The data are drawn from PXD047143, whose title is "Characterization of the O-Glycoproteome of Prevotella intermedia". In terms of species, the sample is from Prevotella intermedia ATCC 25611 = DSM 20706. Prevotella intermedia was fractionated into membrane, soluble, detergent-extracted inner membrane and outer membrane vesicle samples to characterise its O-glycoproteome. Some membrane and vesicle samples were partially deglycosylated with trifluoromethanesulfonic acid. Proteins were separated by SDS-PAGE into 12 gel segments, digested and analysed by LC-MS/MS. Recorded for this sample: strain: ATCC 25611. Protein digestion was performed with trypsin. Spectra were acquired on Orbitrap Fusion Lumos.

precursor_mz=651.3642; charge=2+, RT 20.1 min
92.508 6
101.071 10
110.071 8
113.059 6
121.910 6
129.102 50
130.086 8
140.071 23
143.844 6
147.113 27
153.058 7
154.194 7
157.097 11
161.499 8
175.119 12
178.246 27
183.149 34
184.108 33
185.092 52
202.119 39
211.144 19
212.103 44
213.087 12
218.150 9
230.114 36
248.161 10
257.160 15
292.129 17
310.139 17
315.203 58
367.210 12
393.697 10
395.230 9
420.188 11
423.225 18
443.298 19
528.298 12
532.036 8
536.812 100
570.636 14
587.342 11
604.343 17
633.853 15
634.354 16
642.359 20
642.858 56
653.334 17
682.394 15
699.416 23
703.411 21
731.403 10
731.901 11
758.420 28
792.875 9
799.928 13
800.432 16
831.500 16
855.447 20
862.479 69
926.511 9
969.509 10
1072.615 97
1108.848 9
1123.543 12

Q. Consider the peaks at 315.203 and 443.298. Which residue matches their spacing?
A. Here the gap is 128.095, a match for lysine (K) with its residue mass of 128.095.

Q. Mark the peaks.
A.
147.113,y1 +K
218.150,y2 +A
315.203,y3 +P
443.298,y4 +K
699.416,y6 +QQ
862.479,y7 +Y
1072.615,y9 +PL
536.812,y9²⁺
230.114,b2 +QT
129.102,y1-H2O
130.086,y1-NH3
682.394,y6-NH3
528.298,y9-NH3²⁺
212.103,b2-H2O
213.087,b2-NH3
310.139,b3-NH3
423.225,b4-NH3
969.509,b8-H2O
101.071,a1
202.119,a2
642.359,p-H2O²⁺
642.858,p-NH3²⁺
183.149,int. PL-CO
211.144,int. PL
257.160,int. QK
292.129,int. YQ
420.188,int. YQQ
758.420,int. PLYQQK

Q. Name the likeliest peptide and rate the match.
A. QTPLYQQKPAK, 99%
Probably co-isolated: VQQHGTTEEIKVEATKR [z=3] - y1 175.119, y5 604.343, y6 703.411, y7 831.500, b10 1123.543